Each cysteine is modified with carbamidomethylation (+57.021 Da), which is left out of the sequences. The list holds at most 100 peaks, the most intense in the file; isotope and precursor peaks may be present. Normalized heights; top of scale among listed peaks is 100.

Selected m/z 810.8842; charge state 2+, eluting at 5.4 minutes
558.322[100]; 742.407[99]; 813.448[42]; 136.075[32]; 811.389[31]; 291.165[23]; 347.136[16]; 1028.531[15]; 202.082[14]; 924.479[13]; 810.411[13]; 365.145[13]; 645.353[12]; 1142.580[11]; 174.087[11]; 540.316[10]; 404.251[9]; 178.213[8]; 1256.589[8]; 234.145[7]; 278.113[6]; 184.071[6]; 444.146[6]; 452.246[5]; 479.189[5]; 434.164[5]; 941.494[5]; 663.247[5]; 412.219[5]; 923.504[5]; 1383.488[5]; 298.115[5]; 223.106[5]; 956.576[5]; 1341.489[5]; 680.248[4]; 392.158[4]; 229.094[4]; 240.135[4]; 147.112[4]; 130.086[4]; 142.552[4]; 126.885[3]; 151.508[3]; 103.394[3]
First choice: NSYNNSQAPSPGLGSK, 99%
Precursor mass error: -0.1 ppm
Bonds covered: 13 of 15
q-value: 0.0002
Explained peaks: 130.09: y1-NH3, 136.08: immonium Y, 147.11: y1, 174.09: a2, 184.07: b2-H2O, 202.08: b2, 229.09: internal NN, 234.15: y2, 278.11: internal YN, 291.17: y3, 347.14: b3-H2O, 365.15: b3, 392.16: internal YNN, 404.25: y4, 412.22: internal PGLGS, 452.25: internal PSPGL, 479.19: b4, 540.32: y6-H2O, 558.32: y6, 645.35: y7, 663.25: b6-NH3, 742.41: y8, 813.45: y9, 923.50: y10-H2O, 924.48: y10-NH3, 941.49: y10, 1028.53: y11, 1142.58: y12

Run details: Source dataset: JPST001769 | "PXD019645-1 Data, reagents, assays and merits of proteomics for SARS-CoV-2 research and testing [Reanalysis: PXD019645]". Protein digestion was performed with trypsin. Spectrometer: Orbitrap Fusion Lumos.